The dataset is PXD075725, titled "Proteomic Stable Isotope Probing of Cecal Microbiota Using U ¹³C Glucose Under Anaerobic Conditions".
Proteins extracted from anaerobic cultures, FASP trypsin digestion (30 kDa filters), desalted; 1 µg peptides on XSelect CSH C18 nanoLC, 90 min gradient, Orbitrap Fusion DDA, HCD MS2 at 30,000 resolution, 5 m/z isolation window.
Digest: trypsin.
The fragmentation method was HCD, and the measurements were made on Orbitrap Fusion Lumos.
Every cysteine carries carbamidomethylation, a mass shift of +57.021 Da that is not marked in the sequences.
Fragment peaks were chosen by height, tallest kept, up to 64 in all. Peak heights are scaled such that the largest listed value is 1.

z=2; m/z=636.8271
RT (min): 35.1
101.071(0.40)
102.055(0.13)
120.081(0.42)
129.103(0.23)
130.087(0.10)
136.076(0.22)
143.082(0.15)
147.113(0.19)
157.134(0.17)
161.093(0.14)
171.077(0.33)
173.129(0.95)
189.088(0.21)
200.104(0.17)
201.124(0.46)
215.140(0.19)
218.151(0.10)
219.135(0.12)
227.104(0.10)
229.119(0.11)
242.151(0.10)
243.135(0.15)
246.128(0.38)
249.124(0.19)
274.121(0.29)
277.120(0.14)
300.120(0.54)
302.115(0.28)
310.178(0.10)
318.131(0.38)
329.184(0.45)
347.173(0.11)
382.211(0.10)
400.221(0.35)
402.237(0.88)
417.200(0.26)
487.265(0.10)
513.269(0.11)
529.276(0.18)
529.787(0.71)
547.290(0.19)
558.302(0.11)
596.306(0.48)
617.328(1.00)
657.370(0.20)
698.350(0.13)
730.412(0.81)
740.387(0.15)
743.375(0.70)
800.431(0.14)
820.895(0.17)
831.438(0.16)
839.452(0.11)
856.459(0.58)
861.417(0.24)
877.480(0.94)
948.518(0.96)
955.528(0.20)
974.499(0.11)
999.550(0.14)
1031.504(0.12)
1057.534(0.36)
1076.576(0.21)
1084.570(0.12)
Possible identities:
1) STEVLFGTQYK [near certain, 99%]
Mods: none
Formula: C58H89N13O19
Theoretical neutral mass: 1271.6398 Da
Backbone bonds with an ion: 7 of 10
Observed mass: 1271.640 Da
Order not fixed by the main ion series: S1-T2, G7-Q9
Annotated peaks:
  101.071 Imm-Q
  102.055 Imm-E
  120.081 Imm-F
  129.103 y1-H2O
  130.087 y1-NH3
  136.076 Imm-Y
  147.113 y1
  161.093 a2
  171.077 b2-H2O
  189.088 b2
  300.120 b3-H2O
  310.178 y2
  318.131 b3
  417.200 b4
  596.306 y5
  743.375 y6
  856.459 y7
  955.528 y8
  1084.570 y9